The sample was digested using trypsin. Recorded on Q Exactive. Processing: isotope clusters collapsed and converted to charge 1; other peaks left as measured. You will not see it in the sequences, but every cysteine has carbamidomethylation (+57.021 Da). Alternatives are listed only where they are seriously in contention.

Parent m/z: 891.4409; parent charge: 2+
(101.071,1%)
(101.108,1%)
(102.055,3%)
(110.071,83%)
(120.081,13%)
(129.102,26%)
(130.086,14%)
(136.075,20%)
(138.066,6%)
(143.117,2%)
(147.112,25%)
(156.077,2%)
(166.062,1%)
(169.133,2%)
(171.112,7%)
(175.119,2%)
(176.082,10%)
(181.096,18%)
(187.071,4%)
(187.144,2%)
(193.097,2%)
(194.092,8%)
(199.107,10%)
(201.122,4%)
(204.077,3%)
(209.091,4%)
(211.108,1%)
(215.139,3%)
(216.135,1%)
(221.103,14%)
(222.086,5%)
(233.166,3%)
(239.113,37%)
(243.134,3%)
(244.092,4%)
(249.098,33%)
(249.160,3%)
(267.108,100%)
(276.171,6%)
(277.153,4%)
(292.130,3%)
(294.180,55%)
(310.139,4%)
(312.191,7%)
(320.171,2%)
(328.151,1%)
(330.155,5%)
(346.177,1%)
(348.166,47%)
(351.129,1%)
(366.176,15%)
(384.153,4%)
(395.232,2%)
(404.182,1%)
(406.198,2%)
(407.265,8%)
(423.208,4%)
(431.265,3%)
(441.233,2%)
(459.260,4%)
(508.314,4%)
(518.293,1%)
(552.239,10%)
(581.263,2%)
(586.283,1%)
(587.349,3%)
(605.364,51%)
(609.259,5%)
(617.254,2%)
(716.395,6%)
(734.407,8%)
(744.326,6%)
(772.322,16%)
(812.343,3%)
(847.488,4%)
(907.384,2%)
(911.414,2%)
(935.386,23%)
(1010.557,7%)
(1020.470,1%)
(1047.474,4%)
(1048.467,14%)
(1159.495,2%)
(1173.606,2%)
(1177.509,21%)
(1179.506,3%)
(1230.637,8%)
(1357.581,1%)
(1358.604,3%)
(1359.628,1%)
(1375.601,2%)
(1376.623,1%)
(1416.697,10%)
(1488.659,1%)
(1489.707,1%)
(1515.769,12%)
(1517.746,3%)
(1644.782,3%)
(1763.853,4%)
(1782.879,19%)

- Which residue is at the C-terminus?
  K = lysine.

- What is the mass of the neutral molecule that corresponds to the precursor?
  1780.867 Da. Working: subtract the proton mass 1.00728 from the m/z, then multiply by 2.

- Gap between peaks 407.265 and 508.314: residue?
  The match is threonine (T): gap 101.049, residue mass 101.048.

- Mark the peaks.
  101.108 Imm-K | 102.055 Imm-E | 110.071 Imm-H | 120.081 Imm-F | 129.102 y(1)-H2O | 130.086 y(1)-NH3 | 136.075 Imm-Y | 147.112 y(1) | 171.112 internal PT-CO | 181.096 internal PT-H2O | 187.071 internal GE | 187.144 internal TI-CO | 199.107 internal PT | 215.139 internal TI | 239.113 a(2) | 243.134 internal IE | 244.092 internal GEG | 249.098 b(2)-H2O | 267.108 b(2) | 276.171 y(2)-H2O | 277.153 y(2)-NH3 | 294.180 y(2) | 310.139 internal EPT-H2O | 312.191 internal PTI | 328.151 internal EPT | 348.166 b(3)-H2O | 366.176 b(3) | 384.153 internal GYY | 406.198 internal YIE | 407.265 y(3) | 441.233 internal IEPT | 459.260 internal PTIF | 508.314 y(4) | 552.239 b(5) | 581.263 a(6) | 587.349 y(5)-H2O | 605.364 y(5) | 609.259 b(6) | 716.395 y(6)-H2O | 734.407 y(6) | 744.326 a(7) | 772.322 b(7) | 847.488 y(7) | 935.386 b(8) | 1010.557 y(8) | 1020.470 a(9) | 1048.467 b(9) | 1159.495 b(10)-H2O | 1173.606 y(9) | 1177.509 b(10) | 1230.637 y(10) | 1375.601 b(12) | 1416.697 y(12) | 1515.769 y(13)

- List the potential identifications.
  HEVGEGYYIEPTIFK
Certainty: 99%
Close rivals: n/a